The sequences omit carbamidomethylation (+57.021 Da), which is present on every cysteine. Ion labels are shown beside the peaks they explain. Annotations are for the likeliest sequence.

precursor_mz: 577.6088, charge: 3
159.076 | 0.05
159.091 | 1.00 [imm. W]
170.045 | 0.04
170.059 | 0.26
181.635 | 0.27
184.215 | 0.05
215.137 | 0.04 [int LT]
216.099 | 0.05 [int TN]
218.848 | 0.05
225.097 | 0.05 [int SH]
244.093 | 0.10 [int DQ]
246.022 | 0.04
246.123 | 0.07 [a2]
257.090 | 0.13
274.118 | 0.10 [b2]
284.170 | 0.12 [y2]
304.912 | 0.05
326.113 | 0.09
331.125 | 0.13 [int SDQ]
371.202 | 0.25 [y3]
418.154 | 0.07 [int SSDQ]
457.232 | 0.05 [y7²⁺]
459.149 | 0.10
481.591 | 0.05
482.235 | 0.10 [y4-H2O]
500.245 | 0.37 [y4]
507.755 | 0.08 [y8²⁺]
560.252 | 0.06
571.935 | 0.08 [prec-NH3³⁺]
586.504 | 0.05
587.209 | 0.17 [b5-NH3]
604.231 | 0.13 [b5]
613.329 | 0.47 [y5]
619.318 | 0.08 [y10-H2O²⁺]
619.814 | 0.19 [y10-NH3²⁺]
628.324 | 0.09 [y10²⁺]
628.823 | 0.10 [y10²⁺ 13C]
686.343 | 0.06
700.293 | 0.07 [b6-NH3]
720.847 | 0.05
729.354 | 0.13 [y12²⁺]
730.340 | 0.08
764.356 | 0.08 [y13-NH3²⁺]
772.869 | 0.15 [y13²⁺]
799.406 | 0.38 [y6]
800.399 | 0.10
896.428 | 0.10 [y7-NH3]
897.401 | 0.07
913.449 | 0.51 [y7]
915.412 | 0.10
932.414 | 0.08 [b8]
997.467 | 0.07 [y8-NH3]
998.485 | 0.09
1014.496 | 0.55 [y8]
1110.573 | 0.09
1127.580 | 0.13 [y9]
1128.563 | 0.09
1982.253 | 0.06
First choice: WSSDQLTNWLESHK
Certainty: confident
Modifications: none; Mass error: -0.8 ppm; Backbone bonds with an ion: 11 of 13; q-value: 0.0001; Protein: Meiotic sister chromatid recombination protein 1 (MSC1, Q03104); Location: 242-255; Neutral mass: 1729.805 Da; Stretches of unproven order: S3-D4, H13-K14

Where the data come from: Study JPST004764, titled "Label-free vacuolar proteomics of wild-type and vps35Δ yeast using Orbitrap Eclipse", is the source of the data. Sample origin: Saccharomyces cerevisiae. Conditions of this sample: strain: BY4741; material: isolated vacuoles; genotype: vps35 deletion; time: stationary phase. Proteins were proteolysed with trypsin. These are HCD spectra acquired on Orbitrap Eclipse.